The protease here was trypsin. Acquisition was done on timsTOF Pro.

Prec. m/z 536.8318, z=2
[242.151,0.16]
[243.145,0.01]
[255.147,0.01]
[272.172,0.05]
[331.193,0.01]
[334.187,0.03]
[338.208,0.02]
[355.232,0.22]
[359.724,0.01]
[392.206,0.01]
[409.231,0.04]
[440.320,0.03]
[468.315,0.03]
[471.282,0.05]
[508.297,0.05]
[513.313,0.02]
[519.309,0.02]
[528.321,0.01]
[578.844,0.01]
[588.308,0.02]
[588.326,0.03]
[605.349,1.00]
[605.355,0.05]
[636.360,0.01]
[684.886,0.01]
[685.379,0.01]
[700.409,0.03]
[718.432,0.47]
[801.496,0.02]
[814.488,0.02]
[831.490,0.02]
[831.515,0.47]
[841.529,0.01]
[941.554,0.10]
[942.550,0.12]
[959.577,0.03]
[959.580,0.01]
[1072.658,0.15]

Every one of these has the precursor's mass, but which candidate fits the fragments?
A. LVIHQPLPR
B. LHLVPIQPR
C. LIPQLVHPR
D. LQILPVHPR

D, peptide LQILPVHPR.

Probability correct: 0.99
Labelled peaks: 242.151 b(2), 255.147 y(2)-NH3, 272.172 y(2), 334.187 internal-PVH, 338.208 b(3)-NH3, 355.232 b(3), 359.724 y(6)(2+), 392.206 y(3)-NH3, 409.231 y(3), 440.320 a(4), 468.315 b(4), 508.297 y(4), 528.321 parent-NH3(2+), 588.326 y(5)-NH3, 605.349 y(5), 718.432 y(6), 801.496 b(7), 814.488 y(7)-NH3, 831.515 y(7), 942.550 y(8)-NH3, 959.577 y(8), 1072.658 parent